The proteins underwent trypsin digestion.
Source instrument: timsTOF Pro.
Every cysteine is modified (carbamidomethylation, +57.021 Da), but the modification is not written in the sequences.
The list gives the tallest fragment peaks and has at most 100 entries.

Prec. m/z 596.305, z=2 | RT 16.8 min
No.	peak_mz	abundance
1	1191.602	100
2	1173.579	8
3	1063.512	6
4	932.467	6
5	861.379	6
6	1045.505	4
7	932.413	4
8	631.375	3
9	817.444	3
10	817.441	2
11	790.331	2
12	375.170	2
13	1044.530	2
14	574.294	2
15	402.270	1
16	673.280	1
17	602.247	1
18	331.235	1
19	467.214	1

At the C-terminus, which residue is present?
K, lysine.

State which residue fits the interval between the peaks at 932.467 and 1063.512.
gap=131.045; residue=methionine (M); residue mass=131.040

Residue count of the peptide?
Its length is 12 residues.

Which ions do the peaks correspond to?
* 331.235 = y3 +AIK
* 402.270 = y4 +A
* 631.375 = y7 +TGA
* 817.441 = y9 +GE
* 932.467 = y10 +D
* 1063.512 = y11 +M
* 375.170 = b3 +KMD
* 790.331 = b8
* 861.379 = b9 +A
* 932.413 = b10 +A
* 1045.505 = b11 +I
* 1191.602 = p

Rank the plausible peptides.
KMDGETGAAAIK
Chance of being right: 99%
Alternatives: n/a

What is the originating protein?
Uncharacterized protein (CCNA_01125, A0A0H3C8Q0), residues 26 to 37.